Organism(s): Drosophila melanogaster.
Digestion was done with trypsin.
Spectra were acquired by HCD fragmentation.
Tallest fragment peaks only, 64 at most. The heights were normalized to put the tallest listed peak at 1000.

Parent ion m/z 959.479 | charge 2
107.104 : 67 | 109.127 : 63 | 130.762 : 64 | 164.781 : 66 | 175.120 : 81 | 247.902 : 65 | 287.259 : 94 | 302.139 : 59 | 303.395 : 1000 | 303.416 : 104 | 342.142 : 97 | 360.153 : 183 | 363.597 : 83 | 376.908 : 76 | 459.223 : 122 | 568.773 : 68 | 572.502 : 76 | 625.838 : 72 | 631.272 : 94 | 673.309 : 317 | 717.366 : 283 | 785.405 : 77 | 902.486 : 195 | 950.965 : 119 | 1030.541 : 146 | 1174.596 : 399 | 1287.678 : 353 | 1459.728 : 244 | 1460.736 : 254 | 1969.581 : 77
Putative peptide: SGSQVGDLGSGAGKGGGGGGSIR [0.90]
Chemical formula: C75H128N28O31; Calculated monoisotopic mass: 1916.9300 Da; Share of listed intensity explained: 51%; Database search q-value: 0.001; Measured neutral mass: 1916.943 Da
Fragment matches: y1 175.120, y9 717.366, y11 902.486, y13 1030.541, y15 1174.596, y16 1287.678, y18 1459.728, b4 360.153, b5 459.223, b7 631.272, b4-18 342.142, prec-17^2 950.965, y18+i 1460.736